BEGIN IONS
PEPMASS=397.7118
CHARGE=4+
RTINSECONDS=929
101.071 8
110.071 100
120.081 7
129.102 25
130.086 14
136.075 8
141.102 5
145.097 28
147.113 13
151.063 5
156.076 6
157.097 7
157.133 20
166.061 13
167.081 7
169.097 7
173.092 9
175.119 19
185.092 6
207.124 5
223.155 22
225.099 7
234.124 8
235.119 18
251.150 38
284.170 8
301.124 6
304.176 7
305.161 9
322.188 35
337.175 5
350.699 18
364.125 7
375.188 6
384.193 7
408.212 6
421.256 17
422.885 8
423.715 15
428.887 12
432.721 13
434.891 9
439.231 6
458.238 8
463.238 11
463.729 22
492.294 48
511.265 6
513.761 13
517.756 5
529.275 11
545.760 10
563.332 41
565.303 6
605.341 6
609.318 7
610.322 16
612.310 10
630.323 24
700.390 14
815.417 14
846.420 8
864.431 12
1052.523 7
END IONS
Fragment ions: 147.113 -> y1, 284.170 -> y2, 458.238 -> y4, 529.275 -> y5, 630.323 -> y6, 384.193 -> y7^2, 864.431 -> y8, 432.721 -> y8^2, 1052.523 -> y10, 434.891 -> y12^3, 173.092 -> b2, 609.318 -> b12^2, 129.102 -> y1-H2O, 130.086 -> y1-NH3, 511.265 -> y5-H2O, 612.310 -> y6-H2O, 375.188 -> y7-H2O^2, 846.420 -> y8-H2O, 423.715 -> y8-H2O^2, 517.756 -> y10-H2O^2, 605.341 -> b6-H2O, 145.097 -> a2, 439.231 -> int HLST, 110.071 -> imm H
Top hit: TAIHLSTPHTASSHK - 99%
Mass error: +1.0 ppm
Share of listed intensity explained: 40%
Cleavages seen: 11 of 14
Source protein: protein-serine/threonine phosphatase (PP2CHN, S8F9U5)
Measured neutral mass: 1586.818 Da
Apparently also in the isolation window: TM[Oxidation]QDHAAVFR, 3+, precursor 397.86. Ions: 175.119 -> y1, 322.188 -> y2, 421.256 -> y3, 492.294 -> y4, 563.332 -> y5, 700.390 -> y6, 815.417 -> y7

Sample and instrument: The sample originates from Toxoplasma gondii ME49. Digestion: trypsin. Run on Orbitrap Eclipse.